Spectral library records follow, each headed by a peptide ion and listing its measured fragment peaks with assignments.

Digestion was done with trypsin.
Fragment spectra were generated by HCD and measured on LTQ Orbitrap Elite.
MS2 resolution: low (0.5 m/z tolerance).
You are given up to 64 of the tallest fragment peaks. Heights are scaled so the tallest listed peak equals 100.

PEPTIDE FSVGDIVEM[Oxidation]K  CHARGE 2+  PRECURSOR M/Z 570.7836
> 120.1 | 100
> 126.1 | 14
> 129.2 | 14 = y1-H2O
> 130.1 | 7
> 136.1 | 14
> 147.1 | 10 = y1
> 157.1 | 9
> 159.0 | 14
> 162.1 | 13
> 185.2 | 9
> 187.1 | 10
> 199.2 | 9
> 201.1 | 7
> 207.1 | 59 = a2
> 217.1 | 18 = b2-H2O
> 235.1 | 50 = b2
> 272.1 | 9
> 294.1 | 25 = y2
> 316.2 | 21 = b3-H2O
> 341.2 | 9
> 357.2 | 8
> 359.2 | 10
> 385.2 | 10
> 405.2 | 14 = y3-H2O
> 423.2 | 19 = y3
> 453.9 | 18 = y8(2+)
> 456.3 | 7
> 458.3 | 7
> 474.4 | 7
> 489.4 | 6
> 496.3 | 7
> 504.6 | 8
> 506.2 | 7 = b5
> 521.1 | 6
> 522.3 | 31 = y4
> 523.2 | 8 = y4 iso1
> 534.5 | 7
> 538.6 | 9
> 539.4 | 17
> 549.2 | 7
> 552.7 | 13
> 553.4 | 6
> 561.2 | 8
> 562.1 | 12
> 635.3 | 16 = y5
> 636.3 | 6 = y5 iso1
> 685.4 | 6
> 686.5 | 12
> 743.5 | 35
> 744.4 | 9
> 750.4 | 19 = y6
> 751.4 | 6 = y6 iso1
> 799.2 | 6
> 807.4 | 85 = y7
> 808.5 | 33 = y7 iso1
> 842.5 | 20
> 843.5 | 9
> 906.6 | 48 = y8
> 907.6 | 21 = y8 iso1
> 913.6 | 9
> 929.6 | 11
> 993.6 | 30 = y9
> 994.6 | 13 = y9 iso1
> 1016.6 | 9
Probability correct: 99%

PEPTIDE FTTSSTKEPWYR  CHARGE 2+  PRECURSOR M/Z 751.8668
> 129.1 | 9
> 130.0 | 6
> 136.1 | 9 = immonium Y
> 171.0 | 7
> 175.1 | 20 = y1
> 176.1 | 29
> 185.1 | 5
> 203.2 | 6
> 221.1 | 28 = a2
> 230.1 | 7
> 231.1 | 17 = b2-H2O
> 249.1 | 36 = b2
> 258.1 | 7
> 307.2 | 16
> 314.2 | 9
> 331.2 | 6
> 332.2 | 19 = b3-H2O
> 338.3 | 5 = y2
> 341.0 | 7
> 350.1 | 5 = b3
> 359.1 | 7
> 419.2 | 8 = b4-H2O
> 470.1 | 6
> 488.2 | 7
> 490.4 | 11 = y7(2+) or b9(2+)
> 506.3 | 6
> 523.0 | 5
> 534.1 | 8
> 544.4 | 5
> 559.9 | 5
> 568.4 | 5 = y9-H2O(2+)
> 577.5 | 24 = y9(2+)
> 584.9 | 6
> 589.2 | 8
> 604.4 | 8 = y4-NH3
> 618.9 | 14 = y10-H2O(2+)
> 619.7 | 5
> 621.3 | 100 = y4
> 622.3 | 13 = y4 iso1
> 628.1 | 54 = y10(2+)
> 634.2 | 5
> 669.4 | 12 = y11-H2O(2+)
> 678.5 | 42 = y11(2+)
> 704.6 | 6
> 723.5 | 6
> 730.0 | 8
> 734.1 | 28
> 735.2 | 7
> 742.9 | 33 = prec-H2O(2+)
> 743.7 | 6
> 846.5 | 9
> 878.5 | 28 = y6
> 879.6 | 11 = y6 iso1
> 882.5 | 13 = b8
> 979.5 | 20 = y7 or b9
> 980.5 | 9
> 1066.5 | 21 = y8
> 1067.7 | 15 = y8 iso1
> 1136.7 | 5 = y9-NH3
> 1153.6 | 23 = y9
> 1154.6 | 11 = y9 iso1
> 1225.7 | 8
> 1254.7 | 41 = y10
> 1255.6 | 13 = y10 iso1
Probability correct: 99%

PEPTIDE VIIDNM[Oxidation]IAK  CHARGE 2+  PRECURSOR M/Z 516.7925
> 111.1 | 1
> 120.1 | 1
> 129.1 | 3 = y1-H2O
> 130.1 | 1
> 147.1 | 5 = y1
> 185.2 | 100 = a2
> 186.2 | 9
> 199.2 | 4
> 201.2 | 1
> 213.2 | 37 = b2
> 214.2 | 4
> 218.1 | 4 = y2
> 221.2 | 1
> 227.2 | 2
> 229.1 | 2
> 301.2 | 1
> 313.1 | 1
> 326.4 | 1
> 331.3 | 3 = y3
> 343.2 | 2
> 377.2 | 2
> 378.9 | 1
> 402.0 | 1
> 410.9 | 8 = y7(2+)
> 426.3 | 2
> 446.1 | 1
> 467.3 | 3 = y8(2+)
> 473.2 | 1
> 478.3 | 2
> 480.4 | 1
> 490.3 | 8
> 498.6 | 2
> 499.3 | 1
> 507.5 | 1
> 528.4 | 3
> 539.3 | 1
> 544.3 | 1
> 561.3 | 2
> 575.3 | 3 = y5-NH3
> 592.3 | 12 = y5
> 593.3 | 4 = y5 iso1
> 603.3 | 3
> 610.4 | 1
> 643.4 | 8
> 644.4 | 2
> 657.3 | 2
> 658.5 | 2
> 674.3 | 1
> 690.4 | 2
> 702.4 | 1
> 707.4 | 32 = y6
> 708.3 | 9 = y6 iso1
> 725.9 | 2
> 756.4 | 32
> 757.5 | 11
> 802.4 | 2
> 803.4 | 2 = y7-NH3
> 819.8 | 1
> 820.5 | 94 = y7
> 821.5 | 34 = y7 iso1
> 822.4 | 2
> 869.5 | 2 = b8-NH3
> 933.6 | 9 = y8
> 934.5 | 4 = y8 iso1
Probability correct: 99%

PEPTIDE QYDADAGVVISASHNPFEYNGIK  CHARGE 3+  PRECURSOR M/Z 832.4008
> 187.1 | 6
> 229.1 | 6
> 247.1 | 14
> 264.1 | 11 = a2
> 275.1 | 6 = b2-NH3
> 300.2 | 17 = y3-NH3
> 302.1 | 6
> 331.1 | 6
> 355.2 | 10
> 390.1 | 16 = b3-NH3
> 431.2 | 9 = y4
> 559.3 | 9 = y15(3+)
> 575.3 | 6 = b5-H2O
> 576.2 | 14 = b5-NH3 or y5-H2O
> 634.6 | 6
> 635.4 | 9 = y18(3+)
> 647.3 | 7 = b6-NH3
> 689.4 | 6
> 698.9 | 9 = b14-H2O(2+)
> 704.3 | 7 = b7-NH3
> 707.6 | 8
> 723.4 | 7 = y6
> 732.6 | 14 = y13(2+)
> 744.4 | 16
> 745.6 | 11
> 756.0 | 12 = b15-H2O(2+)
> 774.9 | 8
> 789.0 | 13 = y14(2+)
> 789.6 | 16
> 804.7 | 7
> 814.7 | 12
> 820.2 | 8 = b8
> 821.4 | 9
> 824.2 | 6
> 826.7 | 100 = prec-H2O(3+)
> 838.6 | 24 = y15(2+)
> 849.5 | 8
> 850.6 | 7
> 888.0 | 6 = y16(2+)
> 901.5 | 7 = b9-H2O
> 902.5 | 7
> 916.8 | 42 = y17(2+)
> 917.6 | 7
> 920.4 | 8
> 921.5 | 6
> 943.4 | 6
> 952.2 | 23 = y18(2+)
> 953.3 | 6
> 967.5 | 13 = y8
> 968.3 | 7 = y8 iso1
> 991.6 | 22
> 992.6 | 22
> 1009.7 | 19 = y19(2+)
> 1010.6 | 7
> 1045.0 | 9 = y20(2+)
> 1045.8 | 11
> 1081.4 | 7 = y9
> 1102.8 | 22 = y21(2+)
> 1103.5 | 10
> 1104.5 | 10
> 1105.6 | 8
> 1184.4 | 7 = y22(2+)
> 1305.7 | 7 = y11
> 1463.8 | 6 = y13
Probability correct: 99%

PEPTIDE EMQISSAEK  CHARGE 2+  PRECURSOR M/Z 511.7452
> 101.1 | 28
> 102.1 | 6
> 104.1 | 4 = immonium M
> 129.2 | 10 = y1-H2O
> 130.1 | 5
> 147.1 | 17 = y1
> 159.1 | 3
> 167.1 | 32
> 175.1 | 6
> 185.2 | 18
> 197.1 | 9
> 201.1 | 4
> 214.2 | 4
> 215.1 | 14
> 228.1 | 3
> 233.1 | 27 = a2
> 234.1 | 3
> 240.1 | 3
> 243.1 | 18 = b2-H2O
> 258.2 | 5 = y2-H2O
> 260.1 | 10
> 261.1 | 8
> 276.2 | 9 = y2
> 312.2 | 3
> 343.1 | 5
> 347.2 | 12 = y3
> 371.1 | 69 = b3-H2O
> 372.5 | 34
> 373.2 | 9
> 375.2 | 5
> 381.5 | 5
> 389.2 | 8 = b3
> 397.5 | 10
> 398.3 | 8
> 416.1 | 3
> 434.2 | 21 = y4
> 435.2 | 3 = y4 iso1
> 439.2 | 4
> 447.4 | 3
> 452.3 | 3
> 456.1 | 4
> 470.4 | 3
> 484.2 | 4 = b4-H2O
> 485.3 | 5 = b4-NH3
> 494.3 | 3
> 502.4 | 4 = b4
> 503.2 | 8
> 520.7 | 3
> 521.3 | 100 = y5
> 522.2 | 21 = y5 iso1
> 571.3 | 3 = b5-H2O
> 606.3 | 6
> 616.3 | 4 = y6-H2O
> 634.4 | 57 = y6
> 635.4 | 16 = y6 iso1
> 734.4 | 7
> 744.4 | 5 = y7-H2O
> 745.4 | 26 = y7-NH3
> 746.4 | 8 = y7-NH3 iso1
> 762.5 | 36 = y7
> 763.5 | 11 = y7 iso1
> 831.4 | 3
> 848.4 | 5 = a8
> 849.5 | 3
Probability correct: 99%